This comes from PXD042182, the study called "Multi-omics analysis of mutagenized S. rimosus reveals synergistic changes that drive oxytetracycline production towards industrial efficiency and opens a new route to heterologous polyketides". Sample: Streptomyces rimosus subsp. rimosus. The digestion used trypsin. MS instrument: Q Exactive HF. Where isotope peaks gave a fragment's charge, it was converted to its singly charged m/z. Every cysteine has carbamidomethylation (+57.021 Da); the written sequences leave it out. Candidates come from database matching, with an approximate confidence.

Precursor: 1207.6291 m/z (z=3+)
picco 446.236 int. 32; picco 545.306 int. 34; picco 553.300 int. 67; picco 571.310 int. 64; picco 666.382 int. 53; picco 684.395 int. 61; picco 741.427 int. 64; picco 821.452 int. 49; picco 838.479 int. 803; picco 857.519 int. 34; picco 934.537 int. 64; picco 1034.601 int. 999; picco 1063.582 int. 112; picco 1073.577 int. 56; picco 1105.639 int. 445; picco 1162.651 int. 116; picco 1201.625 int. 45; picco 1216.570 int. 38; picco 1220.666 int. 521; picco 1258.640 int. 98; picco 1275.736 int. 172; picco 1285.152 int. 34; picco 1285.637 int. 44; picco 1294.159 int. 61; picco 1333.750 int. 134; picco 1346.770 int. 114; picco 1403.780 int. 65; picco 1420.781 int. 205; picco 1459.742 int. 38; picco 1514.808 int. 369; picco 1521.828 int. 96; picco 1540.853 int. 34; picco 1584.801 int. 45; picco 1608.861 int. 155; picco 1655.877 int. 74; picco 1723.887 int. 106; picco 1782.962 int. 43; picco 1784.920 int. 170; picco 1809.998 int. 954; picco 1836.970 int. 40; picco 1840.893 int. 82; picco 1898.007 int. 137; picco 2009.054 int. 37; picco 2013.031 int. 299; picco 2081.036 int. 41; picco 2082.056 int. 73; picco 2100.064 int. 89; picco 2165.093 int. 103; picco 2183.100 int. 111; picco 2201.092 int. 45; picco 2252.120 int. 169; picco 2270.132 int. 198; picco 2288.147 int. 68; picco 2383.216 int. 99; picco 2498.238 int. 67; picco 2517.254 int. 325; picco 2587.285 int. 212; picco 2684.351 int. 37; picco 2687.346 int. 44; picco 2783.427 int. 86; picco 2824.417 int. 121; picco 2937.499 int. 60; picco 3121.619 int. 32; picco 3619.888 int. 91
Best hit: TVLDAALLHEVIAGHDELDSTSIDAPVPPVVEAAR (very high, 99%)
Molecular formula: C159H258N42O54 | Monoisotopic mass: 3619.8734 Da | Precursor error: -2.2 ppm | Protein match: Glutamyl-tRNA(Gln) amidotransferase subunit A (gatA1, A0ABY3YZT0) | Protein positions: 220-254 | Organism: Streptomyces rimosus | Observed mass: 3619.865 Da
Peak assignments:
picco 446.236 int. 32 = y4; picco 545.306 int. 34 = y5; picco 553.300 int. 67 = b6-H2O; picco 571.310 int. 64 = b6; picco 666.382 int. 53 = b7-H2O; picco 684.395 int. 61 = b7; picco 741.427 int. 64 = y7; picco 821.452 int. 49 = y8-NH3; picco 838.479 int. 803 = y8; picco 857.519 int. 34 = unknown; picco 934.537 int. 64 = b9; picco 1034.601 int. 999 = y10; picco 1063.582 int. 112 = b10; picco 1073.577 int. 56 = unknown; picco 1105.639 int. 445 = y11; picco 1162.651 int. 116 = b11; picco 1201.625 int. 45 = precursor-H2O+++; picco 1216.570 int. 38 = unknown; picco 1220.666 int. 521 = y12; picco 1258.640 int. 98 = b24++; picco 1275.736 int. 172 = b12; picco 1285.152 int. 34 = b25-H2O++; picco 1285.637 int. 44 = unknown; picco 1294.159 int. 61 = b25++; picco 1333.750 int. 134 = y13; picco 1346.770 int. 114 = b13; picco 1403.780 int. 65 = b14; picco 1420.781 int. 205 = y14; picco 1459.742 int. 38 = unknown; picco 1514.808 int. 369 = unknown; picco 1521.828 int. 96 = y15; picco 1540.853 int. 34 = b15; picco 1584.801 int. 45 = unknown; picco 1608.861 int. 155 = y16; picco 1655.877 int. 74 = b16; picco 1723.887 int. 106 = y17; picco 1782.962 int. 43 = unknown; picco 1784.920 int. 170 = b17; picco 1809.998 int. 954 = unknown; picco 1836.970 int. 40 = y18; picco 1840.893 int. 82 = unknown; picco 1898.007 int. 137 = b18; picco 2009.054 int. 37 = unknown; picco 2013.031 int. 299 = b19; picco 2081.036 int. 41 = y20; picco 2082.056 int. 73 = b20-H2O; picco 2100.064 int. 89 = b20; picco 2165.093 int. 103 = unknown; picco 2183.100 int. 111 = b21-H2O; picco 2201.092 int. 45 = unknown; picco 2252.120 int. 169 = unknown; picco 2270.132 int. 198 = b22-H2O; picco 2288.147 int. 68 = b22; picco 2383.216 int. 99 = b23-H2O; picco 2498.238 int. 67 = b24-H2O; picco 2517.254 int. 325 = unknown; picco 2587.285 int. 212 = b25; picco 2684.351 int. 37 = b26; picco 2687.346 int. 44 = y26; picco 2783.427 int. 86 = b27; picco 2824.417 int. 121 = y27; picco 2937.499 int. 60 = y28; picco 3121.619 int. 32 = y30; picco 3619.888 int. 91 = unknown